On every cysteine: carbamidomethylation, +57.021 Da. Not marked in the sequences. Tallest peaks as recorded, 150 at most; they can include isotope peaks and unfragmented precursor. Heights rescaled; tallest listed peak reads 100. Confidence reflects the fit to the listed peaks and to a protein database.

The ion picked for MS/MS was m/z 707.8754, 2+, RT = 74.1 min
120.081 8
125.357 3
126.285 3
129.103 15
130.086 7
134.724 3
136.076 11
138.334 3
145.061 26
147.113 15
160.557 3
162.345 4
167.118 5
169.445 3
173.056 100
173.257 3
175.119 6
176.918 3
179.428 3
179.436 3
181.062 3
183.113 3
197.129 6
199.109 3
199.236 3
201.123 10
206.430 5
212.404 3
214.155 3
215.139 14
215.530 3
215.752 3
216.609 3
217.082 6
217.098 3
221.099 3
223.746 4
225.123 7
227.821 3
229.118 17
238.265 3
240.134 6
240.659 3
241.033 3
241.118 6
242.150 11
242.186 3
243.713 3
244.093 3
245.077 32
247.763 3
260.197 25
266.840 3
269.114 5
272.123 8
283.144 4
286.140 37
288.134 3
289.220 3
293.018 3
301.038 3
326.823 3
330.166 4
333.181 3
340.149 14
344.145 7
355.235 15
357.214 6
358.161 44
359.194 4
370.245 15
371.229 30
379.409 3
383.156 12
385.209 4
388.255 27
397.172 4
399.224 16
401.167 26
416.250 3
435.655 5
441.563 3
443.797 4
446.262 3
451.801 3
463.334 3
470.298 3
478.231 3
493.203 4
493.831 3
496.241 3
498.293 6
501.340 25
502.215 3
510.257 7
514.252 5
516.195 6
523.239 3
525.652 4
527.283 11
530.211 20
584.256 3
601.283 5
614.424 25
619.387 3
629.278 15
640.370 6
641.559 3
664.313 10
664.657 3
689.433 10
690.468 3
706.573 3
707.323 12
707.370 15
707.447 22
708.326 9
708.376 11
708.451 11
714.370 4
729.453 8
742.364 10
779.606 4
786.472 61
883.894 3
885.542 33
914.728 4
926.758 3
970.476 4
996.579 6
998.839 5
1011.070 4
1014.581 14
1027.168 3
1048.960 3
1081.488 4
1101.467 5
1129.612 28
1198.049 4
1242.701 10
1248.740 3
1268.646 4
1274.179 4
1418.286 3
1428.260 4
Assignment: [Carbamyl]-EIDEVGDLLQLK
Estimated confidence: 99%
Modified residues: carbamylation on the N-terminus; Chemical formula: C61H103N15O23; Theoretical neutral mass: 1413.7351 Da; Matched intensity: 61%; Protein match: Serine palmitoyltransferase 2 (SPTLC2, O15270); Residues whose order the peaks leave open: none
Assignments: y1+ 147.113 | y2+ 260.197 | y3+ 388.255 | y4+ 501.340 | y5+ 614.424 | y6+ 729.453 | y7+ 786.472 | y8+ 885.542 | y9+ 1014.581 | y10+ 1129.612 | y11+ 1242.701 | b1+ 173.056 | b2+ 286.140 | b3+ 401.167 | b4+ 530.211 | b5+ 629.278 | b11+ 1268.646 | y1-H2O+ 129.103 | y1-NH3+ 130.086 | y2-H2O+ 242.186 | y3-H2O+ 370.245 | y3-NH3+ 371.229 | y9-H2O+ 996.579 | b3-H2O+ 383.156 | a1+ 145.061 | a4+ 502.215 | a5+ 601.283 | ID-CO internal 201.123 | LQ-CO internal 214.155 | DE-CO internal 217.082 | ID internal 229.118 | LQ internal 242.150 | DE internal 245.077 | VGD internal 272.123 | IDE-H2O internal 340.149 | DEV internal 344.145 | LLQ internal 355.235 | IDE internal 358.161 | VGDL internal 385.209 | GDLL internal 399.224

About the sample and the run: Organism: Homo sapiens. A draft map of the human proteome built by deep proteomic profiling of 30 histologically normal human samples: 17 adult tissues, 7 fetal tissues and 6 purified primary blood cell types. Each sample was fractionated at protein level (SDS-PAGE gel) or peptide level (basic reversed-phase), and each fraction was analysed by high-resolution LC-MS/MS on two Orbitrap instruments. Sample details: clinical group: histologically normal; time: adult; material: CD4+ T cells; extract: basic reversed-phase peptide fractionation; method: basic reversed-phase fractionation, LTQ Orbitrap Elite; fraction: 05. Digested with trypsin. MS/MS fragmentation: HCD.